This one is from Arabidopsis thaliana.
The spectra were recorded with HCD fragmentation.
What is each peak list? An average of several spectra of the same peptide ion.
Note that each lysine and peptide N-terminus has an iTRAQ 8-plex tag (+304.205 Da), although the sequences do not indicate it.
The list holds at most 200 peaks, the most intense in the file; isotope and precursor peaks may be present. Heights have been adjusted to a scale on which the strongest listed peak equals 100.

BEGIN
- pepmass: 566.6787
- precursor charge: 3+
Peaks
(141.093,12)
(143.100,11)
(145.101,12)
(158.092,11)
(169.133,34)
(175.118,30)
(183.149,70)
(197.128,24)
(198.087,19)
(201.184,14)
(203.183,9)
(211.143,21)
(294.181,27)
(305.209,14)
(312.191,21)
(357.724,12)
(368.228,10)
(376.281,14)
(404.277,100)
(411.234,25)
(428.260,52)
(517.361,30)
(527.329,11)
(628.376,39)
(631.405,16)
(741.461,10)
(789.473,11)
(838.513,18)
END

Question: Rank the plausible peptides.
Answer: VLNTGAPITVPVGR [confident]

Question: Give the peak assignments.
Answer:
158.09 → y_1-NH3
169.13 → int VP-CO
175.12 → y_1
183.15 → int PI-CO
197.13 → int VP
211.14 → int PI
294.18 → int PIT-H2O
305.21 → cleaved tag
312.19 → int PIT
376.28 → a_1
404.28 → b_1
411.23 → y_4-NH3
428.26 → y_4
517.36 → b_2
527.33 → y_5
628.38 → y_6
631.41 → b_3
741.46 → y_7
789.47 → b_5
838.51 → y_8